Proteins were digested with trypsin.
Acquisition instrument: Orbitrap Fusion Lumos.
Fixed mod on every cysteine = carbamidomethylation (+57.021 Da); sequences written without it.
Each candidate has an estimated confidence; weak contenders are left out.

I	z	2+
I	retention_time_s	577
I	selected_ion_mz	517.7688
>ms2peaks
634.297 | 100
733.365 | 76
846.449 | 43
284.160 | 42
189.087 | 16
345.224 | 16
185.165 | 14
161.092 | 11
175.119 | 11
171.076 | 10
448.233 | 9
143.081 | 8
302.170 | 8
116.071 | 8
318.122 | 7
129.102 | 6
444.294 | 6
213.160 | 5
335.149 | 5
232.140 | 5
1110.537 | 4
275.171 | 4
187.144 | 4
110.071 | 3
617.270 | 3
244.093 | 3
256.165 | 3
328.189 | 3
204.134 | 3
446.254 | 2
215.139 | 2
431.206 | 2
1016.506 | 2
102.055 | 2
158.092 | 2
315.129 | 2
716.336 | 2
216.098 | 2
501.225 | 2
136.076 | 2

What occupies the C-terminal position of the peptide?
Arginine, R.

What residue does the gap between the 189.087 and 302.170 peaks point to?
Gap: 113.083 | Match: leucine or isoleucine (L/I) | Residue mass: 113.084

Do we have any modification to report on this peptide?
No modifications to list.

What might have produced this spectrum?
STLVDALCR, near certain

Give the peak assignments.
| m/z | ion |
|---|---|
| 175.12 | y1 |
| 335.15 | y2 |
| 448.23 | y3 |
| 634.30 | y5 |
| 733.37 | y6 |
| 846.45 | y7 |
| 189.09 | b2 |
| 302.17 | b3 |
| 158.09 | y1-NH3 |
| 318.12 | y2-NH3 |
| 431.21 | y3-NH3 |
| 617.27 | y5-NH3 |
| 716.34 | y6-NH3 |
| 171.08 | b2-H2O |
| 284.16 | b3-H2O |
| 161.09 | a2 |
| 185.17 | internal LV-CO |
| 187.14 | internal TL-CO |
| 213.16 | internal LV |
| 215.14 | internal TL |
| 328.19 | internal LVD |

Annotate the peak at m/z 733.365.
m/z 733.365 is y6: the last 6 residues (VDALCR), charge 1+.

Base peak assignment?
Peak m/z 634.297 -> y5: the last 5 residues (DALCR), charge 1+.

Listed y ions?
y1, y2, y3, y5, y6 and y7.

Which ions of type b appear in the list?
b2 and b3.